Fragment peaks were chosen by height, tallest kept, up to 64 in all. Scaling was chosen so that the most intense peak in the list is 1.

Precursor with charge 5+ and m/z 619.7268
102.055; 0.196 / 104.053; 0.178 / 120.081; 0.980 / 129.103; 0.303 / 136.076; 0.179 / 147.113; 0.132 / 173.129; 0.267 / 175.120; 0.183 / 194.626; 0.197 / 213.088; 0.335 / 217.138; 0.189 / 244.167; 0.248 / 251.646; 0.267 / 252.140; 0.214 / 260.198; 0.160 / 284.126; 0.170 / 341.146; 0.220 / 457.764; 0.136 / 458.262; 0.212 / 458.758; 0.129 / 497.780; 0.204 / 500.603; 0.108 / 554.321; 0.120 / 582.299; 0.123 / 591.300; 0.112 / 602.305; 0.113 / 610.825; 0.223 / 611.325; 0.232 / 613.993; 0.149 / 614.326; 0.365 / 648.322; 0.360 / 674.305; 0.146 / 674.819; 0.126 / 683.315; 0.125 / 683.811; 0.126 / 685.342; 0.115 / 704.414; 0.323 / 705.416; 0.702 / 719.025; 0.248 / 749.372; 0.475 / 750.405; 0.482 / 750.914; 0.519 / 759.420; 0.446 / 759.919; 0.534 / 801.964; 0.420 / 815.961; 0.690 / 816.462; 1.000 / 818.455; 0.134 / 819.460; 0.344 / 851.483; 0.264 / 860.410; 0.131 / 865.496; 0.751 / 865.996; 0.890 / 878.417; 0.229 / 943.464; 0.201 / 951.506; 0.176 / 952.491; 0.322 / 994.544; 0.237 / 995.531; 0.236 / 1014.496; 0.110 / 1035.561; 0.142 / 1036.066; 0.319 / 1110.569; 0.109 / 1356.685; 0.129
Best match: RFKFPIRTTPEGSIVPDAGFETGTDDLK (probable, 90%)
Elemental formula: C139H216N36O44
Theoretical neutral mass: 3093.5771 Da
Share of listed intensity explained: 53%
Backbone bonds with an ion: 10 of 27
Stretches of unproven order: R1-S13, P16-G19, T24-D26
Marked peaks: E immonium = 102.055, F immonium = 120.081, y(1)-H2O = 129.103, y(1) = 147.113, y(2) = 260.198, int(PEG) = 284.126, int(PDAG) = 341.146, y(5) = 591.300, y(6) = 648.322, y(13)-H2O^2 = 674.305, y(13)^2 = 683.315, y(13)^2 iso1 = 683.811, y(7) = 749.372, b(13)-H2O^2 = 750.405, b(13)-H2O^2 iso1 = 750.914, b(13)^2 = 759.420, b(13)^2 iso1 = 759.919, b(14)^2 = 815.961, b(14)^2 iso1 = 816.462, y(8)-H2O = 860.410, b(15)^2 = 865.496, b(15)^2 iso1 = 865.996, y(8) = 878.417, b(19)^2 = 1035.561, b(19)^2 iso1 = 1036.066

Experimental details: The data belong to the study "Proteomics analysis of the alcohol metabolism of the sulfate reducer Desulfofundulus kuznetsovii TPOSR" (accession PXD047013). The sample comes from Desulfofundulus sp. TPOSR. Experimental condition: strain: TPOSR (DSM 110707); genome: GCF_011393055.1; material: cells; treatment: lactate (20 mM) as electron donor; time: mid-exponential phase. Proteins were subjected to digestion with trypsin. Fragmentation by HCD; spectra measured on Orbitrap Exploris 480.